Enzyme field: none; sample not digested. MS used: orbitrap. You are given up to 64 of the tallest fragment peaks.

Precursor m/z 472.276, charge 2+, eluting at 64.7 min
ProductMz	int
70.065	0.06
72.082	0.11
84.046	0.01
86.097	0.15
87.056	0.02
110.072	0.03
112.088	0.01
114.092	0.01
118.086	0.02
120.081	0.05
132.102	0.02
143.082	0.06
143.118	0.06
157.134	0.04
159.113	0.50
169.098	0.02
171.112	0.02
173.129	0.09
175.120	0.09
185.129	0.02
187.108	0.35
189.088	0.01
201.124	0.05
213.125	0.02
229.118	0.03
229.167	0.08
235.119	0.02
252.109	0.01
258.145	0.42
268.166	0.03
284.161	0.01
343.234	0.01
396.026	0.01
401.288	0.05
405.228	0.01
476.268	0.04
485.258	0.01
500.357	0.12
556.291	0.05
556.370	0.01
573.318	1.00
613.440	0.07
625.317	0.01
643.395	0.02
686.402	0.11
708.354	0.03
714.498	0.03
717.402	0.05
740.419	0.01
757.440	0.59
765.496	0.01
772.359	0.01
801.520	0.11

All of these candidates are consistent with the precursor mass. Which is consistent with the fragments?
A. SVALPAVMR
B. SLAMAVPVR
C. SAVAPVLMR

SVALPAVMR, labeled A. A count of matched b and y ions gives 8 for A, 2 for B and 3 for C.

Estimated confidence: very high, 99%
Peaks accounted for:
- 70.07: imm. P
- 72.08: imm. V
- 86.10: imm. L/I
- 112.09: imm. R-NH3
- 143.12: internal VA-CO
- 157.13: internal AL-CO
- 159.11: a2
- 169.10: b2-H2O
- 171.11: internal VA
- 175.12: y1
- 185.13: internal AL
- 187.11: b2
- 258.15: b3
- 268.17: internal PAV
- 405.23: y3
- 476.27: y4
- 556.29: y5-NH3
- 573.32: y5
- 686.40: y6
- 740.42: y7-NH3
- 757.44: y7